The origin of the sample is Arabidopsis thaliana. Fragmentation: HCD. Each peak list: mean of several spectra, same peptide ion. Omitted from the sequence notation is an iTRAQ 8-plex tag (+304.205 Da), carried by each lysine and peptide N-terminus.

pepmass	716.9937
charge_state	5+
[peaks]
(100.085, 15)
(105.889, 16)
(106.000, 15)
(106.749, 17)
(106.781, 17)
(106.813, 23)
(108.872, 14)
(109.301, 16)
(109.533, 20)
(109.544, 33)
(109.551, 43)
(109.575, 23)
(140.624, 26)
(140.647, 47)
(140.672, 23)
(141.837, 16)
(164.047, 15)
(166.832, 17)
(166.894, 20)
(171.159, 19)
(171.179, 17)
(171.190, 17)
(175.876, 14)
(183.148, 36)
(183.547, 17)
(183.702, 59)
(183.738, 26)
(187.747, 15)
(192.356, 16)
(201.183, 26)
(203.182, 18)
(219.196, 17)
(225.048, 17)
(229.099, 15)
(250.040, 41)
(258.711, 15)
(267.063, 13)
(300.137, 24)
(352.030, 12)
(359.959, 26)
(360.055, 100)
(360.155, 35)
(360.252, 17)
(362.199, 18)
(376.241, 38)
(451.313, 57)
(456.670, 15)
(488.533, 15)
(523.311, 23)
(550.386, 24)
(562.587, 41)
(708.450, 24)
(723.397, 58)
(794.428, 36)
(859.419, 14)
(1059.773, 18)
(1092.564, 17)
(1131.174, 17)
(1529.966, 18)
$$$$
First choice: AFAEALDSVPMALAENSGLQPIETLSAVK (0.90)
Modifications: only the fixed ones
Molecular formula: C145[13C]14H262N38[15N]2O50S
Theoretical neutral mass: 3579.9320 Da
Share of listed intensity explained: 18%
Source protein: T-complex protein 1 subunit epsilon (CCT5, O04450)
Stretches of unproven order: A3-E4, L6-L25, S26-A27
Explained peaks: b(1) (376.24); y(1) (451.31); b(2) (523.31); y(2) (550.39); y(4) (708.45); b(4) (723.40); b(5) (794.43)